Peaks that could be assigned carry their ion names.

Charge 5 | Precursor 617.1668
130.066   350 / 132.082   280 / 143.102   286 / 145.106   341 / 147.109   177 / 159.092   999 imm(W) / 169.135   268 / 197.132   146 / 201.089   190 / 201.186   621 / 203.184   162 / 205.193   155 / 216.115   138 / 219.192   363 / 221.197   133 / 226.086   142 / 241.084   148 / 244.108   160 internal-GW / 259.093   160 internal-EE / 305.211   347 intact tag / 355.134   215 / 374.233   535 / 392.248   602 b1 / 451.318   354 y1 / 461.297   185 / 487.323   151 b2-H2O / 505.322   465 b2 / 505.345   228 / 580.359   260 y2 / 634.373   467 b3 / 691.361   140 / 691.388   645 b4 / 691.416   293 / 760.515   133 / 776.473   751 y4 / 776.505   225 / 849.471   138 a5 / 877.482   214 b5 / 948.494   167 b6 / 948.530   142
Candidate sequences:
* [iTRAQ8plex]-SLEGWAEENILTLLK[iTRAQ8plex]PVEK[iTRAQ8plex] (prob. 99%)
Elemental formula: C120[13C]21H233N32[15N]3O40
Monoisotopic mass: 3080.7890 Da
Mass error: +2.8 ppm
Share of listed intensity explained: 49%
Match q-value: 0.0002
Order not shown by the fragments: E7-K15, P16-V17

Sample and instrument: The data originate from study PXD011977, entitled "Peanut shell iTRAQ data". Sampled organism(s): Arachis hypogaea. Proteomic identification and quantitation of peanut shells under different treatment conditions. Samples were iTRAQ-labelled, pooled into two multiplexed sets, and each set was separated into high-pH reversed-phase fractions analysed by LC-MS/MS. The protease here was trypsin. The experiment used TripleTOF 5600 as its mass spectrometer.